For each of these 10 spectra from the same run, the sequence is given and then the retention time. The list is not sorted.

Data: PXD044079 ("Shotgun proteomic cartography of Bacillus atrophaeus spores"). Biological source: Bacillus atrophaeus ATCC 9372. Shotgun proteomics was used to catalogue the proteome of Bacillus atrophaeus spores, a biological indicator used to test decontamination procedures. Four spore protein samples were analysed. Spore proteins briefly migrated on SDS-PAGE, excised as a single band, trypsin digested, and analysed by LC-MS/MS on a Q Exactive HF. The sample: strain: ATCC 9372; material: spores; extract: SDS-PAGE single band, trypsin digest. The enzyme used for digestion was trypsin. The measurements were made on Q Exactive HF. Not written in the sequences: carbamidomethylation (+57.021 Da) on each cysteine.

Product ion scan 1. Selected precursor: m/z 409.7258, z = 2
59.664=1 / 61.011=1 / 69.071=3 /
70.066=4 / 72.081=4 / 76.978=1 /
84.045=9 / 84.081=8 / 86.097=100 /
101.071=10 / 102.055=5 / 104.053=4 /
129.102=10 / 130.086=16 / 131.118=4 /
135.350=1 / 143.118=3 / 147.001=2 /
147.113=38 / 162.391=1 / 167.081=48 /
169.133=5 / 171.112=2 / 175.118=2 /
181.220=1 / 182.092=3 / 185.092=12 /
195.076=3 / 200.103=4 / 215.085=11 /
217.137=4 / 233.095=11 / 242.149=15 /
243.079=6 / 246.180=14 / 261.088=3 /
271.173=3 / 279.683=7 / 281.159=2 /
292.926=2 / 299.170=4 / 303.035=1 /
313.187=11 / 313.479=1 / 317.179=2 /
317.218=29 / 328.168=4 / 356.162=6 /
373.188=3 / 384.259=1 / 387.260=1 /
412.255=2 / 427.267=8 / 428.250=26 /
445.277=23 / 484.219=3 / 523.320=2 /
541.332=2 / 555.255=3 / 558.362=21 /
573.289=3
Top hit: EMIQAVK - near certain, 99%
Identified fragments:
59.664=1 [unknown] / 61.011=1 [unknown] / 69.071=3 [unknown] /
70.066=4 [unknown] / 72.081=4 [immonium V] / 76.978=1 [unknown] /
84.045=9 [immonium E-H2O] / 84.081=8 [immonium K-NH3] / 86.097=100 [immonium L/I] /
101.071=10 [immonium Q] / 102.055=5 [a1] / 104.053=4 [immonium M] /
129.102=10 [y1-H2O] / 130.086=16 [y1-NH3] / 131.118=4 [unknown] /
135.350=1 [unknown] / 143.118=3 [int. AV-CO] / 147.001=2 [unknown] /
147.113=38 [y1] / 162.391=1 [unknown] / 167.081=48 [unknown] /
169.133=5 [unknown] / 171.112=2 [int. AV] / 175.118=2 [unknown] /
181.220=1 [unknown] / 182.092=3 [unknown] / 185.092=12 [unknown] /
195.076=3 [unknown] / 200.103=4 [int. QA] / 215.085=11 [unknown] /
217.137=4 [unknown] / 233.095=11 [a2] / 242.149=15 [int. IQ] /
243.079=6 [b2-H2O] / 246.180=14 [y2] / 261.088=3 [b2] /
271.173=3 [y5-NH3 2+] / 279.683=7 [y5 2+] / 281.159=2 [unknown] /
292.926=2 [unknown] / 299.170=4 [int. QAV] / 303.035=1 [unknown] /
313.187=11 [int. IQA] / 313.479=1 [unknown] / 317.179=2 [unknown] /
317.218=29 [y3] / 328.168=4 [unknown] / 356.162=6 [b3-H2O] /
373.188=3 [int. MIQ] / 384.259=1 [unknown] / 387.260=1 [unknown] /
412.255=2 [int. IQAV] / 427.267=8 [y4-H2O] / 428.250=26 [y4-NH3] /
445.277=23 [y4] / 484.219=3 [b4-H2O] / 523.320=2 [unknown] /
541.332=2 [y5-NH3] / 555.255=3 [b5-H2O] / 558.362=21 [y5] /
573.289=3 [unknown]
Retention time: 37.9 min

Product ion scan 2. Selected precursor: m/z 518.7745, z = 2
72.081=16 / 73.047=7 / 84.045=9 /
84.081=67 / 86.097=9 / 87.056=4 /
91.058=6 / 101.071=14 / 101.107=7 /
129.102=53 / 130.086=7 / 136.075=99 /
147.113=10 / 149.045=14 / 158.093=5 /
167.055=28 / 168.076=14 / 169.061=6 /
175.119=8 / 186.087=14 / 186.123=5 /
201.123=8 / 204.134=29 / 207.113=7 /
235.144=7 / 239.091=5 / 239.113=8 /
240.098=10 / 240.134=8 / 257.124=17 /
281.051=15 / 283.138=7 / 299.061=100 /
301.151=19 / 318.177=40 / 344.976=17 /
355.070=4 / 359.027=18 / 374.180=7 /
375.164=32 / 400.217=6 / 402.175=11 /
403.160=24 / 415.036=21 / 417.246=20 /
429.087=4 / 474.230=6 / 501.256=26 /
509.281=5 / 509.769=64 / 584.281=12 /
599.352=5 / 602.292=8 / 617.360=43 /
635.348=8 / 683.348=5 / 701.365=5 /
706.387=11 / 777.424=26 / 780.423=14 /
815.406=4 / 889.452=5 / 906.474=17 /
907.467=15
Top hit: QGAYVTVNGK - near certain, 99%
Identified fragments:
72.081=16 [immonium V] / 73.047=7 [unknown] / 84.045=9 [immonium Q-NH3] /
84.081=67 [immonium K-NH3] / 86.097=9 [unknown] / 87.056=4 [immonium N] /
91.058=6 [unknown] / 101.071=14 [a1] / 101.107=7 [immonium K] /
129.102=53 [y1-H2O] / 130.086=7 [y1-NH3] / 136.075=99 [immonium Y] /
147.113=10 [y1] / 149.045=14 [unknown] / 158.093=5 [a2] /
167.055=28 [unknown] / 168.076=14 [b2-H2O] / 169.061=6 [b2-NH3] /
175.119=8 [unknown] / 186.087=14 [b2] / 186.123=5 [y2-H2O] /
201.123=8 [int. VT] / 204.134=29 [y2] / 207.113=7 [unknown] /
235.144=7 [unknown] / 239.091=5 [unknown] / 239.113=8 [b3-H2O] /
240.098=10 [b3-NH3] / 240.134=8 [unknown] / 257.124=17 [b3] /
281.051=15 [unknown] / 283.138=7 [unknown] / 299.061=100 [unknown] /
301.151=19 [y3-NH3] / 318.177=40 [y3] / 344.976=17 [unknown] /
355.070=4 [unknown] / 359.027=18 [unknown] / 374.180=7 [unknown] /
375.164=32 [unknown] / 400.217=6 [y4-NH3] / 402.175=11 [b4-H2O] /
403.160=24 [b4-NH3] / 415.036=21 [unknown] / 417.246=20 [y4] /
429.087=4 [unknown] / 474.230=6 [unknown] / 501.256=26 [unknown] /
509.281=5 [unknown] / 509.769=64 [precursor-H2O 2+] / 584.281=12 [unknown] /
599.352=5 [y6-H2O] / 602.292=8 [b6-H2O] / 617.360=43 [y6] /
635.348=8 [unknown] / 683.348=5 [unknown] / 701.365=5 [b7-H2O] /
706.387=11 [unknown] / 777.424=26 [unknown] / 780.423=14 [y7] /
815.406=4 [b8-H2O] / 889.452=5 [unknown] / 906.474=17 [unknown] /
907.467=15 [unknown]
Retention time: 34.2 min

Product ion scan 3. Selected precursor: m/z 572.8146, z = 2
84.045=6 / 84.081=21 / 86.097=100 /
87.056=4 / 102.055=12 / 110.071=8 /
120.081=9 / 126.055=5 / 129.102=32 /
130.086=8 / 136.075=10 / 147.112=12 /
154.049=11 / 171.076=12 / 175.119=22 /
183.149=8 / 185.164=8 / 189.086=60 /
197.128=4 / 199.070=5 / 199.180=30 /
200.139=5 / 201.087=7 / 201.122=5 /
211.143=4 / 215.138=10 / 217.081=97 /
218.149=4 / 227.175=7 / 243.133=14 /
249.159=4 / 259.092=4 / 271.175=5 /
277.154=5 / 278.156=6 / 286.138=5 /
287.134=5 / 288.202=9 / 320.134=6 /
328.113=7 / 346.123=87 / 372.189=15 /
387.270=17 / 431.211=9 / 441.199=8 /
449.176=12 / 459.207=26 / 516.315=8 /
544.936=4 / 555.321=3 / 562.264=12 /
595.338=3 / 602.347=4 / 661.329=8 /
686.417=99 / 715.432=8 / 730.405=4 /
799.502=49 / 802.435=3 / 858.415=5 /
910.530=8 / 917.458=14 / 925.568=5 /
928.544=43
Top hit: SEELIGEVLR - near certain, 99%
Identified fragments:
84.045=6 [immonium E-H2O] / 84.081=21 [unknown] / 86.097=100 [immonium L/I] /
87.056=4 [unknown] / 102.055=12 [immonium E] / 110.071=8 [unknown] /
120.081=9 [unknown] / 126.055=5 [unknown] / 129.102=32 [unknown] /
130.086=8 [unknown] / 136.075=10 [unknown] / 147.112=12 [unknown] /
154.049=11 [unknown] / 171.076=12 [unknown] / 175.119=22 [y1] /
183.149=8 [unknown] / 185.164=8 [unknown] / 189.086=60 [a2] /
197.128=4 [unknown] / 199.070=5 [b2-H2O] / 199.180=30 [int. LI-CO] /
200.139=5 [unknown] / 201.087=7 [unknown] / 201.122=5 [unknown] /
211.143=4 [unknown] / 215.138=10 [int. EL-CO] / 217.081=97 [b2] /
218.149=4 [unknown] / 227.175=7 [int. LI] / 243.133=14 [int. EL] /
249.159=4 [unknown] / 259.092=4 [int. EE] / 271.175=5 [y2-NH3] /
277.154=5 [unknown] / 278.156=6 [unknown] / 286.138=5 [int. GEV] /
287.134=5 [unknown] / 288.202=9 [y2] / 320.134=6 [unknown] /
328.113=7 [b3-H2O] / 346.123=87 [b3] / 372.189=15 [unknown] /
387.270=17 [y3] / 431.211=9 [a4] / 441.199=8 [b4-H2O] /
449.176=12 [unknown] / 459.207=26 [b4] / 516.315=8 [y4] /
544.936=4 [unknown] / 555.321=3 [y5-H2O] / 562.264=12 [unknown] /
595.338=3 [unknown] / 602.347=4 [unknown] / 661.329=8 [unknown] /
686.417=99 [y6] / 715.432=8 [unknown] / 730.405=4 [unknown] /
799.502=49 [y7] / 802.435=3 [unknown] / 858.415=5 [unknown] /
910.530=8 [y8-H2O] / 917.458=14 [unknown] / 925.568=5 [unknown] /
928.544=43 [y8]
Retention time: 91.5 min

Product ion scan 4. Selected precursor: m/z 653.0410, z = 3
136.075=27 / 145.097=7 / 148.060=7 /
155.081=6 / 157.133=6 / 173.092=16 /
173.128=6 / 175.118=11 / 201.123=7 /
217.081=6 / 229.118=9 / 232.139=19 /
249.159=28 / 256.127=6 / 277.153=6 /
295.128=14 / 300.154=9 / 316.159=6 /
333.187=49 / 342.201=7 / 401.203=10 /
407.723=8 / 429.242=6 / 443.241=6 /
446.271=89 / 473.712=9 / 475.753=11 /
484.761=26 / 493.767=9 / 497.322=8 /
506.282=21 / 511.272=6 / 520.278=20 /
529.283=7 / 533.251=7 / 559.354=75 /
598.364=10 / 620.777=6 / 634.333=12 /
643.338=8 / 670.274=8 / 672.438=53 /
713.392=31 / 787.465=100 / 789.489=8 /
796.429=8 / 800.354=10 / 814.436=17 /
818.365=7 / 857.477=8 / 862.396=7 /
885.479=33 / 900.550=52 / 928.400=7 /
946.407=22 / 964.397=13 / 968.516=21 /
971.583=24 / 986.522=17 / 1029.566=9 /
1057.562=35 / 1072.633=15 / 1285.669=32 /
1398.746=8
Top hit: LRNITDTATALDLILTGR - near certain, 99%
Identified fragments:
136.075=27 [unknown] / 145.097=7 [int. TA-CO] / 148.060=7 [unknown] /
155.081=6 [int. TA-H2O] / 157.133=6 [unknown] / 173.092=16 [int. TA] /
173.128=6 [unknown] / 175.118=11 [y1] / 201.123=7 [int. LD-CO] /
217.081=6 [int. TD] / 229.118=9 [int. LD] / 232.139=19 [y2] /
249.159=28 [unknown] / 256.127=6 [unknown] / 277.153=6 [unknown] /
295.128=14 [unknown] / 300.154=9 [int. ALD] / 316.159=6 [y3-NH3] /
333.187=49 [y3] / 342.201=7 [int. LDL] / 401.203=10 [int. TALD] /
407.723=8 [b7 2+] / 429.242=6 [y4-NH3] / 443.241=6 [b8 2+] /
446.271=89 [y4] / 473.712=9 [unknown] / 475.753=11 [unknown] /
484.761=26 [b9-H2O 2+] / 493.767=9 [b9 2+] / 497.322=8 [b4] /
506.282=21 [unknown] / 511.272=6 [unknown] / 520.278=20 [b10-H2O 2+] /
529.283=7 [b10 2+] / 533.251=7 [unknown] / 559.354=75 [y5] /
598.364=10 [b5] / 620.777=6 [unknown] / 634.333=12 [b12-H2O 2+] /
643.338=8 [b12 2+] / 670.274=8 [unknown] / 672.438=53 [y6] /
713.392=31 [b6] / 787.465=100 [y7] / 789.489=8 [unknown] /
796.429=8 [b7-H2O] / 800.354=10 [unknown] / 814.436=17 [b7] /
818.365=7 [unknown] / 857.477=8 [a8] / 862.396=7 [unknown] /
885.479=33 [b8] / 900.550=52 [y8] / 928.400=7 [unknown] /
946.407=22 [unknown] / 964.397=13 [unknown] / 968.516=21 [b9-H2O] /
971.583=24 [y9] / 986.522=17 [b9] / 1029.566=9 [a10] /
1057.562=35 [b10] / 1072.633=15 [y10] / 1285.669=32 [b12] /
1398.746=8 [b13]
Retention time: 113.7 min

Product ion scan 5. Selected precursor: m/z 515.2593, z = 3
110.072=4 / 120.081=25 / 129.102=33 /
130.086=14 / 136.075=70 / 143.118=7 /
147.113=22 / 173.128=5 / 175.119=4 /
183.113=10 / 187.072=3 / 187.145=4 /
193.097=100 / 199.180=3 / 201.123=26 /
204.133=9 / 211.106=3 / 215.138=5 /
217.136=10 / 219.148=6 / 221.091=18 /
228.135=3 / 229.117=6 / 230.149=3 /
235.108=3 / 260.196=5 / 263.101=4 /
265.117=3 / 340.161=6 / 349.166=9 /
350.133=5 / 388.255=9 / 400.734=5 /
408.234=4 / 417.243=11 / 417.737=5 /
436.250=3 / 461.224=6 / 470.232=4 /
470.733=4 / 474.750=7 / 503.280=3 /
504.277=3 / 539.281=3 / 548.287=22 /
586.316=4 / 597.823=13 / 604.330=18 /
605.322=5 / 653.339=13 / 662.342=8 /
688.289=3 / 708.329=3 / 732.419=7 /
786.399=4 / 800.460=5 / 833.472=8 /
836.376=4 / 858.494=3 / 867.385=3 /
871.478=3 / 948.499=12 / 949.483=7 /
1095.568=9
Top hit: GYEVFDTKTDGAIK - near certain, 99%
Identified fragments:
110.072=4 [unknown] / 120.081=25 [immonium F] / 129.102=33 [y1-H2O] /
130.086=14 [y1-NH3] / 136.075=70 [immonium Y] / 143.118=7 [unknown] /
147.113=22 [y1] / 173.128=5 [unknown] / 175.119=4 [unknown] /
183.113=10 [unknown] / 187.072=3 [unknown] / 187.145=4 [unknown] /
193.097=100 [a2] / 199.180=3 [unknown] / 201.123=26 [int. EV-CO] /
204.133=9 [unknown] / 211.106=3 [int. EV-H2O] / 215.138=5 [unknown] /
217.136=10 [unknown] / 219.148=6 [unknown] / 221.091=18 [b2] /
228.135=3 [unknown] / 229.117=6 [int. EV] / 230.149=3 [int. TK] /
235.108=3 [int. FD-CO] / 260.196=5 [y2] / 263.101=4 [int. FD] /
265.117=3 [unknown] / 340.161=6 [unknown] / 349.166=9 [unknown] /
350.133=5 [b3] / 388.255=9 [y4] / 400.734=5 [unknown] /
408.234=4 [y8-H2O 2+] / 417.243=11 [y8 2+] / 417.737=5 [unknown] /
436.250=3 [unknown] / 461.224=6 [unknown] / 470.232=4 [unknown] /
470.733=4 [unknown] / 474.750=7 [y9 2+] / 503.280=3 [y5] /
504.277=3 [unknown] / 539.281=3 [y10-H2O 2+] / 548.287=22 [y10 2+] /
586.316=4 [y6-H2O] / 597.823=13 [y11 2+] / 604.330=18 [y6] /
605.322=5 [unknown] / 653.339=13 [y12-H2O 2+] / 662.342=8 [y12 2+] /
688.289=3 [unknown] / 708.329=3 [unknown] / 732.419=7 [y7] /
786.399=4 [unknown] / 800.460=5 [unknown] / 833.472=8 [y8] /
836.376=4 [unknown] / 858.494=3 [unknown] / 867.385=3 [unknown] /
871.478=3 [unknown] / 948.499=12 [y9] / 949.483=7 [unknown] /
1095.568=9 [y10]
Retention time: 64.4 min

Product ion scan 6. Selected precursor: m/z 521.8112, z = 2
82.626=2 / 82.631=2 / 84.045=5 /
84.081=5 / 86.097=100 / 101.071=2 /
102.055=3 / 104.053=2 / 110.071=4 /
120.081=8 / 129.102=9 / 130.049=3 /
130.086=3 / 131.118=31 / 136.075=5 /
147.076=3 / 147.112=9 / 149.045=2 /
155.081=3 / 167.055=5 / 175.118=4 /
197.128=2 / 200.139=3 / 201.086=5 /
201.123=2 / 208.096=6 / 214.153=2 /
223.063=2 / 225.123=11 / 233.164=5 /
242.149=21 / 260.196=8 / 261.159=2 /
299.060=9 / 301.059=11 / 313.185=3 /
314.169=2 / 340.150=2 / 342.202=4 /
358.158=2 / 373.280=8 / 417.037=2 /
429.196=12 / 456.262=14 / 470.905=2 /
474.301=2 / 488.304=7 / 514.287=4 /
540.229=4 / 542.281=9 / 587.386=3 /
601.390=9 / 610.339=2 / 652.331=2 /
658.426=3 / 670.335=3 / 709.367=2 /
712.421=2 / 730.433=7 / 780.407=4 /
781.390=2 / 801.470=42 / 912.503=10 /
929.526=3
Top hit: LQAELDILK - near certain, 99%
Identified fragments:
82.626=2 [unknown] / 82.631=2 [unknown] / 84.045=5 [immonium E-H2O] /
84.081=5 [immonium K-NH3] / 86.097=100 [immonium L/I] / 101.071=2 [immonium Q] /
102.055=3 [immonium E] / 104.053=2 [unknown] / 110.071=4 [unknown] /
120.081=8 [unknown] / 129.102=9 [y1-H2O] / 130.049=3 [unknown] /
130.086=3 [y1-NH3] / 131.118=31 [unknown] / 136.075=5 [unknown] /
147.076=3 [unknown] / 147.112=9 [y1] / 149.045=2 [unknown] /
155.081=3 [unknown] / 167.055=5 [unknown] / 175.118=4 [unknown] /
197.128=2 [unknown] / 200.139=3 [unknown] / 201.086=5 [int. AE] /
201.123=2 [unknown] / 208.096=6 [unknown] / 214.153=2 [a2] /
223.063=2 [unknown] / 225.123=11 [b2-NH3] / 233.164=5 [unknown] /
242.149=21 [b2] / 260.196=8 [y2] / 261.159=2 [unknown] /
299.060=9 [unknown] / 301.059=11 [unknown] / 313.185=3 [b3] /
314.169=2 [int. AEL] / 340.150=2 [int. ELD-H2O] / 342.202=4 [int. LDI] /
358.158=2 [int. ELD] / 373.280=8 [y3] / 417.037=2 [unknown] /
429.196=12 [int. AELD] / 456.262=14 [y8-H2O 2+] / 470.905=2 [unknown] /
474.301=2 [unknown] / 488.304=7 [y4] / 514.287=4 [unknown] /
540.229=4 [unknown] / 542.281=9 [unknown] / 587.386=3 [unknown] /
601.390=9 [y5] / 610.339=2 [unknown] / 652.331=2 [b6-H2O] /
658.426=3 [unknown] / 670.335=3 [b6] / 709.367=2 [unknown] /
712.421=2 [y6-H2O] / 730.433=7 [y6] / 780.407=4 [unknown] /
781.390=2 [unknown] / 801.470=42 [y7] / 912.503=10 [y8-NH3] /
929.526=3 [y8]
Retention time: 90.3 min

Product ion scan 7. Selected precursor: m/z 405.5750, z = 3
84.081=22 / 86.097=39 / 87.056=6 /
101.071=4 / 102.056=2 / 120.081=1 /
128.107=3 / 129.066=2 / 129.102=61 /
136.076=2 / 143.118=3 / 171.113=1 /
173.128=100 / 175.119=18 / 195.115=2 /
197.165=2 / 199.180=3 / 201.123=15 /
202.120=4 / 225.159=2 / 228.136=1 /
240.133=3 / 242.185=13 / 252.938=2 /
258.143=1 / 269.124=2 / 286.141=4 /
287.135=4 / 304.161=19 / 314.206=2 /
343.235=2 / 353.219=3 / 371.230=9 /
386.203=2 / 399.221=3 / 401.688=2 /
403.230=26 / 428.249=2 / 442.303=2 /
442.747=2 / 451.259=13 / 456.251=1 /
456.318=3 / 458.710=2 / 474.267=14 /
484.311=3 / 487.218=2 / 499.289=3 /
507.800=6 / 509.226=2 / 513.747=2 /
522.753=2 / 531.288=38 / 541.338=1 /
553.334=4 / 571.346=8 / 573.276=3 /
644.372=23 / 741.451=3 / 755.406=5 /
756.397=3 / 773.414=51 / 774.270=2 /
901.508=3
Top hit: SLLKELGAVER - near certain, 99%
Identified fragments:
84.081=22 [immonium K-NH3] / 86.097=39 [immonium L/I] / 87.056=6 [unknown] /
101.071=4 [int. GA-CO] / 102.056=2 [immonium E] / 120.081=1 [unknown] /
128.107=3 [unknown] / 129.066=2 [int. GA] / 129.102=61 [unknown] /
136.076=2 [unknown] / 143.118=3 [int. LG-CO] / 171.113=1 [int. LG] /
173.128=100 [a2] / 175.119=18 [y1] / 195.115=2 [unknown] /
197.165=2 [unknown] / 199.180=3 [unknown] / 201.123=15 [b2] /
202.120=4 [y3 2+] / 225.159=2 [unknown] / 228.136=1 [int. GAV] /
240.133=3 [int. KE-H2O] / 242.185=13 [int. LK] / 252.938=2 [unknown] /
258.143=1 [int. KE] / 269.124=2 [unknown] / 286.141=4 [unknown] /
287.135=4 [y2-NH3] / 304.161=19 [y2] / 314.206=2 [b3] /
343.235=2 [unknown] / 353.219=3 [unknown] / 371.230=9 [b7 2+] /
386.203=2 [y3-NH3] / 399.221=3 [unknown] / 401.688=2 [unknown] /
403.230=26 [y3] / 428.249=2 [int. KELG] / 442.303=2 [b4] /
442.747=2 [y8-NH3 2+] / 451.259=13 [y8 2+] / 456.251=1 [y4-H2O] /
456.318=3 [unknown] / 458.710=2 [unknown] / 474.267=14 [y4] /
484.311=3 [int. LLKE] / 487.218=2 [unknown] / 499.289=3 [y9-NH3 2+] /
507.800=6 [y9 2+] / 509.226=2 [unknown] / 513.747=2 [unknown] /
522.753=2 [unknown] / 531.288=38 [y5] / 541.338=1 [unknown] /
553.334=4 [b5-H2O] / 571.346=8 [b5] / 573.276=3 [unknown] /
644.372=23 [y6] / 741.451=3 [b7] / 755.406=5 [y7-H2O] /
756.397=3 [unknown] / 773.414=51 [y7] / 774.270=2 [unknown] /
901.508=3 [y8]
Retention time: 71.9 min

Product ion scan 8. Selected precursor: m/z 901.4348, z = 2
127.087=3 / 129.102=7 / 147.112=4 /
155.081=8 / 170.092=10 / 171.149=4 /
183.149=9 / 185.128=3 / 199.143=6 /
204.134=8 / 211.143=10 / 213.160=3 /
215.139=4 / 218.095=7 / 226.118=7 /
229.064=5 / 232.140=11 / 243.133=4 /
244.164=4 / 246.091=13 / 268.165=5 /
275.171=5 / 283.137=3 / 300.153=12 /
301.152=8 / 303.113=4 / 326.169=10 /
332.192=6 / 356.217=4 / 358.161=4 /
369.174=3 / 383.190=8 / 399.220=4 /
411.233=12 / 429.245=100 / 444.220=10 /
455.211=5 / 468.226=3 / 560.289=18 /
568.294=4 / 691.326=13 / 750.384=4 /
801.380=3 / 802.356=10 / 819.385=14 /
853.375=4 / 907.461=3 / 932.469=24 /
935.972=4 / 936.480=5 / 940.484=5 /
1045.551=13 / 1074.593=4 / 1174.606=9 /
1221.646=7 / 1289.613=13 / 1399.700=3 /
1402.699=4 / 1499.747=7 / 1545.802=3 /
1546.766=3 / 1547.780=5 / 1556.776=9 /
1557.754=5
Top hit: NMGPLDELLQMMPGAGK - near certain, 99%
Identified fragments:
127.087=3 [int. GP-CO] / 129.102=7 [y1-H2O] / 147.112=4 [y1] /
155.081=8 [int. GP] / 170.092=10 [unknown] / 171.149=4 [unknown] /
183.149=9 [int. PL-CO] / 185.128=3 [unknown] / 199.143=6 [unknown] /
204.134=8 [y2] / 211.143=10 [int. PL] / 213.160=3 [unknown] /
215.139=4 [int. EL-CO] / 218.095=7 [a2] / 226.118=7 [int. PGA] /
229.064=5 [b2-NH3] / 232.140=11 [unknown] / 243.133=4 [int. EL] /
244.164=4 [unknown] / 246.091=13 [b2] / 268.165=5 [int. GPL] /
275.171=5 [y3] / 283.137=3 [int. PGAG] / 300.153=12 [unknown] /
301.152=8 [unknown] / 303.113=4 [b3] / 326.169=10 [int. PLD] /
332.192=6 [y4] / 356.217=4 [int. ELL] / 358.161=4 [int. LDE] /
369.174=3 [unknown] / 383.190=8 [int. GPLD] / 399.220=4 [unknown] /
411.233=12 [unknown] / 429.245=100 [y5] / 444.220=10 [unknown] /
455.211=5 [int. PLDE] / 468.226=3 [unknown] / 560.289=18 [y6] /
568.294=4 [int. PLDEL] / 691.326=13 [y7] / 750.384=4 [y14 2+] /
801.380=3 [unknown] / 802.356=10 [y8-NH3] / 819.385=14 [y8] /
853.375=4 [b8-NH3] / 907.461=3 [unknown] / 932.469=24 [y9] /
935.972=4 [unknown] / 936.480=5 [unknown] / 940.484=5 [unknown] /
1045.551=13 [y10] / 1074.593=4 [unknown] / 1174.606=9 [y11] /
1221.646=7 [unknown] / 1289.613=13 [y12] / 1399.700=3 [unknown] /
1402.699=4 [y13] / 1499.747=7 [y14] / 1545.802=3 [unknown] /
1546.766=3 [unknown] / 1547.780=5 [unknown] / 1556.776=9 [y15] /
1557.754=5 [unknown]
Retention time: 122.4 min

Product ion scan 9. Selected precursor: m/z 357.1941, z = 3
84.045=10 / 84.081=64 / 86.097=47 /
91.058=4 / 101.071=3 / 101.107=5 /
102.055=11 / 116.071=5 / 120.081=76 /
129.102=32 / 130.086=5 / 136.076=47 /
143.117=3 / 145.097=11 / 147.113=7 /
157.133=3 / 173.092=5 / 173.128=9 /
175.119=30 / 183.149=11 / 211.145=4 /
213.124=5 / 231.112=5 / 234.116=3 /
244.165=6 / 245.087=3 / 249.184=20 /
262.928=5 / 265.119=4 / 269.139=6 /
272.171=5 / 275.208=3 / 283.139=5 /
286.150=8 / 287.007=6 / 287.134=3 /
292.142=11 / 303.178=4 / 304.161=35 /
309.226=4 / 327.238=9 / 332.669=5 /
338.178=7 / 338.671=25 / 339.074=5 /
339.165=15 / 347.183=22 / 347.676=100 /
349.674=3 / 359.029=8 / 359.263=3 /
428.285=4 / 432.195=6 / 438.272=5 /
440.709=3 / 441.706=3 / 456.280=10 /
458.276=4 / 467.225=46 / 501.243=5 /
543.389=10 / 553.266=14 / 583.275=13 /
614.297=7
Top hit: KVVEFYER - near certain, 99%
Identified fragments:
84.045=10 [immonium E-H2O] / 84.081=64 [immonium K-NH3] / 86.097=47 [unknown] /
91.058=4 [unknown] / 101.071=3 [unknown] / 101.107=5 [a1] /
102.055=11 [immonium E] / 116.071=5 [unknown] / 120.081=76 [immonium F] /
129.102=32 [unknown] / 130.086=5 [unknown] / 136.076=47 [immonium Y] /
143.117=3 [unknown] / 145.097=11 [unknown] / 147.113=7 [unknown] /
157.133=3 [unknown] / 173.092=5 [unknown] / 173.128=9 [unknown] /
175.119=30 [y1] / 183.149=11 [unknown] / 211.145=4 [b2-NH3] /
213.124=5 [unknown] / 231.112=5 [unknown] / 234.116=3 [y3 2+] /
244.165=6 [unknown] / 245.087=3 [unknown] / 249.184=20 [unknown] /
262.928=5 [unknown] / 265.119=4 [unknown] / 269.139=6 [unknown] /
272.171=5 [unknown] / 275.208=3 [unknown] / 283.139=5 [unknown] /
286.150=8 [y2-H2O] / 287.007=6 [unknown] / 287.134=3 [y2-NH3] /
292.142=11 [unknown] / 303.178=4 [unknown] / 304.161=35 [y2] /
309.226=4 [b3-H2O] / 327.238=9 [b3] / 332.669=5 [unknown] /
338.178=7 [unknown] / 338.671=25 [unknown] / 339.074=5 [unknown] /
339.165=15 [unknown] / 347.183=22 [unknown] / 347.676=100 [unknown] /
349.674=3 [unknown] / 359.029=8 [unknown] / 359.263=3 [unknown] /
428.285=4 [a4] / 432.195=6 [unknown] / 438.272=5 [b4-H2O] /
440.709=3 [unknown] / 441.706=3 [unknown] / 456.280=10 [b4] /
458.276=4 [unknown] / 467.225=46 [y3] / 501.243=5 [unknown] /
543.389=10 [unknown] / 553.266=14 [unknown] / 583.275=13 [unknown] /
614.297=7 [y4]
Retention time: 41.2 min

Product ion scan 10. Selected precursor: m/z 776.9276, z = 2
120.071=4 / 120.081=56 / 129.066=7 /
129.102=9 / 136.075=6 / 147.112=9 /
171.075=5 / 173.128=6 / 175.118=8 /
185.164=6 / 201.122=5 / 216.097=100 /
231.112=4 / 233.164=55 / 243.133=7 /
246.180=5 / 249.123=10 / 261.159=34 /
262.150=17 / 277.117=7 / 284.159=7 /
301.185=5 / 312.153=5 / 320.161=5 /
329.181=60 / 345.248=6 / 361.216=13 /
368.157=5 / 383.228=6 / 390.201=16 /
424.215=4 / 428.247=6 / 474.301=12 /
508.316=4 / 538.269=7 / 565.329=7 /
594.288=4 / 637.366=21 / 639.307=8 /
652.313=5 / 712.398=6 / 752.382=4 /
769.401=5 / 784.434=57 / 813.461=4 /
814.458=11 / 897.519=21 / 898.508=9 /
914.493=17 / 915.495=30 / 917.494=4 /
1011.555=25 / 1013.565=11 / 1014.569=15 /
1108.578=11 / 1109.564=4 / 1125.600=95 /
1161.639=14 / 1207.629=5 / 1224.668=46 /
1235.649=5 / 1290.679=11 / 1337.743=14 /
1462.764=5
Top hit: TNLVNNIFYLVSR - near certain, 99%
Identified fragments:
120.071=4 [unknown] / 120.081=56 [immonium F] / 129.066=7 [unknown] /
129.102=9 [unknown] / 136.075=6 [immonium Y] / 147.112=9 [unknown] /
171.075=5 [unknown] / 173.128=6 [unknown] / 175.118=8 [y1] /
185.164=6 [unknown] / 201.122=5 [unknown] / 216.097=100 [b2] /
231.112=4 [unknown] / 233.164=55 [int. IF-CO] / 243.133=7 [unknown] /
246.180=5 [unknown] / 249.123=10 [unknown] / 261.159=34 [int. IF] /
262.150=17 [y2] / 277.117=7 [unknown] / 284.159=7 [unknown] /
301.185=5 [a3] / 312.153=5 [b3-NH3] / 320.161=5 [unknown] /
329.181=60 [b3] / 345.248=6 [unknown] / 361.216=13 [y3] /
368.157=5 [unknown] / 383.228=6 [unknown] / 390.201=16 [unknown] /
424.215=4 [unknown] / 428.247=6 [b4] / 474.301=12 [y4] /
508.316=4 [unknown] / 538.269=7 [unknown] / 565.329=7 [unknown] /
594.288=4 [unknown] / 637.366=21 [y5] / 639.307=8 [b6-NH3] /
652.313=5 [unknown] / 712.398=6 [unknown] / 752.382=4 [b7-NH3] /
769.401=5 [unknown] / 784.434=57 [y6] / 813.461=4 [unknown] /
814.458=11 [unknown] / 897.519=21 [y7] / 898.508=9 [unknown] /
914.493=17 [unknown] / 915.495=30 [unknown] / 917.494=4 [unknown] /
1011.555=25 [y8] / 1013.565=11 [unknown] / 1014.569=15 [unknown] /
1108.578=11 [y9-NH3] / 1109.564=4 [unknown] / 1125.600=95 [y9] /
1161.639=14 [unknown] / 1207.629=5 [y10-NH3] / 1224.668=46 [y10] /
1235.649=5 [unknown] / 1290.679=11 [unknown] / 1337.743=14 [y11] /
1462.764=5 [unknown]
Retention time: 117.3 min